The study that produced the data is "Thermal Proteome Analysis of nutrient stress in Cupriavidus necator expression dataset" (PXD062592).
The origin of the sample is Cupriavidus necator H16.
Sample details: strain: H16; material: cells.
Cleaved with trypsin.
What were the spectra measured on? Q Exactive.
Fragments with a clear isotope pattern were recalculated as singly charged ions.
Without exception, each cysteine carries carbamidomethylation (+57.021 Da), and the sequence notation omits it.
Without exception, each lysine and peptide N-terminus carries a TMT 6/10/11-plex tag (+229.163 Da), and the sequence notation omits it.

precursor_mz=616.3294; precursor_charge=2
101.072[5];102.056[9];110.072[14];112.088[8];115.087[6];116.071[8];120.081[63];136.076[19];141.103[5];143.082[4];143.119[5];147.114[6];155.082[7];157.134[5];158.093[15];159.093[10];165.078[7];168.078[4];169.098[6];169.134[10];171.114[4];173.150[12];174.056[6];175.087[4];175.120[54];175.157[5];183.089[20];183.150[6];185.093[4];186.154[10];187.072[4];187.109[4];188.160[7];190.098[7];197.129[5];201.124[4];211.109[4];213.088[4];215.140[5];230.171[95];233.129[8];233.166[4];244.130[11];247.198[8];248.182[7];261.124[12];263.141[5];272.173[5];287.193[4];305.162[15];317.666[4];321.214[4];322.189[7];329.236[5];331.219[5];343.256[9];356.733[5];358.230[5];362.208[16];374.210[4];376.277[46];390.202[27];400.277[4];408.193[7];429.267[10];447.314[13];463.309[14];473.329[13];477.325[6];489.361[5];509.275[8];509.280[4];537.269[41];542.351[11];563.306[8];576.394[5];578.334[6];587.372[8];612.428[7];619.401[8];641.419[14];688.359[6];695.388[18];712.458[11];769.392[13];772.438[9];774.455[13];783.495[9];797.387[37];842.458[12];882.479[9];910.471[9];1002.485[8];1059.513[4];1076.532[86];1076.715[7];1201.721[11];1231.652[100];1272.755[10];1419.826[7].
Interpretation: CFPYIFR, good, 95%
PTMs: only the fixed ones; Error: +1.6 ppm; Matched intensity: 46%; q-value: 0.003; Protein match: Malic enzyme (NADP) (maeB, Q0KCX7); Order not fixed by the main ion series: P3-Y4
Fragment matches: 112.088 -> Imm-R-NH3, 120.081 -> Imm-F, 136.076 -> Imm-Y, 158.093 -> y1-NH3, 175.120 -> y1, 230.171 -> cleaved tag, 305.162 -> y2-NH3, 322.189 -> y2, 362.208 -> a1, 374.210 -> int PYI, 390.202 -> b1, 408.193 -> int FPY, 509.275 -> a2, 537.269 -> b2, 695.388 -> y5, 769.392 -> a4, 797.387 -> b4, 842.458 -> y6, 882.479 -> a5, 910.471 -> b5, 1231.652 -> parent